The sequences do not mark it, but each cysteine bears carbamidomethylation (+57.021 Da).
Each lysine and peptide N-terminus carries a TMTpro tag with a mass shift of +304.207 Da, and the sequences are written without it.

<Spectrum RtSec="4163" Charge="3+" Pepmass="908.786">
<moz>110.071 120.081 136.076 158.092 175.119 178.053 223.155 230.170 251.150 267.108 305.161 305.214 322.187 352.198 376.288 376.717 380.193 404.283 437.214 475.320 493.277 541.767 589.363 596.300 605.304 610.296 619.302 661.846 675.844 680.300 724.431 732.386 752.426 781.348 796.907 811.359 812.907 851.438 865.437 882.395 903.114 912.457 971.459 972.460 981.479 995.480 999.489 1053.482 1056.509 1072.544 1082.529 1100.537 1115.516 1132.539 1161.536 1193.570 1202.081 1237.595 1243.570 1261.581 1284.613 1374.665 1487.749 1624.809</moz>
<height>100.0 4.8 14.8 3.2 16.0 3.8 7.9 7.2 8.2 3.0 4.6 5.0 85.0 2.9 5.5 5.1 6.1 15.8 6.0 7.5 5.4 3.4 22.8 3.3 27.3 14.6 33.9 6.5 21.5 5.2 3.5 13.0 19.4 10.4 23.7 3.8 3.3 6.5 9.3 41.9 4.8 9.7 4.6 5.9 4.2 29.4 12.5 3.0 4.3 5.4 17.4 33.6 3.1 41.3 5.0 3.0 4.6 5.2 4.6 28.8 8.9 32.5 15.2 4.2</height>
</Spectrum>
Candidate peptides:
* VANYCSTHLLEHITTNEDFR, confident, 99%
Mods: only the fixed ones
Monoisotopic mass: 2723.3298 Da
Bond coverage: 18 of 19
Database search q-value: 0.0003
From protein: Protein phosphatase 1B (Ppm1b, P36993)
Assigned peaks:
m/z 175.119: y1
m/z 322.187: y2
m/z 437.214: y3
m/z 680.300: y5
m/z 781.348: y6
m/z 882.395: y7
m/z 995.480: y8
m/z 1132.539: y9
m/z 1261.581: y10
m/z 1374.665: y11
m/z 1487.749: y12
m/z 1624.809: y13
m/z 812.907: y13^2
m/z 404.283: b1
m/z 475.320: b2
m/z 589.363: b3
m/z 752.426: b4
m/z 912.457: b5
m/z 999.489: b6
m/z 1100.537: b7
m/z 1237.595: b8
m/z 619.302: b8^2
m/z 675.844: b9^2
m/z 732.386: b10^2
m/z 796.907: b11^2
m/z 865.437: b12^2
m/z 1202.081: b18^2
m/z 158.092: y1-NH3
m/z 305.161: y2-NH3
m/z 1115.516: y9-NH3
m/z 1243.570: y10-H2O
m/z 981.479: b6-H2O
m/z 1082.529: b7-H2O
m/z 610.296: b8-H2O^2
m/z 1193.570: b18-NH3^2
m/z 376.288: a1
m/z 724.431: a4
m/z 1072.544: a7
m/z 903.114: p-NH3^3
m/z 223.155: internal-HL-CO
m/z 251.150: internal-HL
m/z 267.108: internal-EH
m/z 352.198: internal-THL
m/z 380.193: internal-LEH
m/z 493.277: internal-HLLE
m/z 110.071: imm. H
m/z 120.081: imm. F
m/z 136.076: imm. Y
m/z 305.214: intact tag

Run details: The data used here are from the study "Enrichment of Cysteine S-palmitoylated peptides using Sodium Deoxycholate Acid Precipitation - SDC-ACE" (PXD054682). Species listed for the study: Acyrthosiphon pisum and Mus musculus. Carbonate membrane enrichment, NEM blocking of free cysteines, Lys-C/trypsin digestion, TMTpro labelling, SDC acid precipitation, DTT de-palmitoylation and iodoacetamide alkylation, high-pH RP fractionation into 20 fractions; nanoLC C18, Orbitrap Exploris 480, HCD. Sample conditions: material: tissue membrane protein fraction (pooled TMT mix of six tissues); tmt channels: kidney, heart, brain, liver, brown adipose tissue, white adipose tissue (2 replicates each), tissue mixture; extract: SDC-ACE enriched de-palmitoylated peptides; method: TMTpro labelling, high pH RP fractionation, Orbitrap Exploris 480, HCD; fraction: high pH fraction 05. Digestion of the proteins employed trypsin. For these spectra the fragmentation method was HCD.